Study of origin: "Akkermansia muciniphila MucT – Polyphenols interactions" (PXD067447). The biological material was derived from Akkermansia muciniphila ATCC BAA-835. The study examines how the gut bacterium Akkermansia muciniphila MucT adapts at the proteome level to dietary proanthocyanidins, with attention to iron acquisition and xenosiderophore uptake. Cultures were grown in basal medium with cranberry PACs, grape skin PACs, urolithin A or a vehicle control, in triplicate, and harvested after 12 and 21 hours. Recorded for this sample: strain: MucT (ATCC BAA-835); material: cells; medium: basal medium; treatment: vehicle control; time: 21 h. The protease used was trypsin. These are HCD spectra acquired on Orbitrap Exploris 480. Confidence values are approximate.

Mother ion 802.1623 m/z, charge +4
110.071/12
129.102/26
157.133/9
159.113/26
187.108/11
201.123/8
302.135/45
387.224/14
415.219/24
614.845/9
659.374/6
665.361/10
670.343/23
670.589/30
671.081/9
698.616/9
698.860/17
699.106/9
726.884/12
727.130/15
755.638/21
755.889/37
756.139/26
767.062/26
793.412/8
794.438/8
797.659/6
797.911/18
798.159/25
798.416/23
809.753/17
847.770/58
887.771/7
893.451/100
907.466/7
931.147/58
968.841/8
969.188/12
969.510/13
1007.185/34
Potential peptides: {"SVDILHNQPFMGRNLLVSGANERQEQPR": "fairly confident"}
Modifications: none
Chemical formula: C136H221N45O43S
Mass error: -0.3 ppm
Explained intensity: 76%
Bonds covered: 8 of 27
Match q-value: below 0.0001
From protein: RNP-1 like RNA-binding protein (Amuc_0967, B2UQR4)
Residues: 156-183
Neutral mass: 3204.620 Da
Peak labels: 110.071 imm(H); 159.113 a2; 187.108 b2; 302.135 b3; 387.224 a4; 415.219 b4; 665.361 b6; 726.884 y25^4; 727.130 y25^4 iso1; 755.638 y26^4; 755.889 y26^4 iso1; 756.139 y26^4 iso2; 767.062 y20^3; 797.659 parent-H2O^4; 797.911 parent-NH3^4; 798.159 parent-NH3^4 iso1; 798.416 b22^3; 809.753 y21^3; 847.770 y22^3; 893.451 y23^3; 907.466 b8; 931.147 y24^3; 968.841 y25^3; 1007.185 y26^3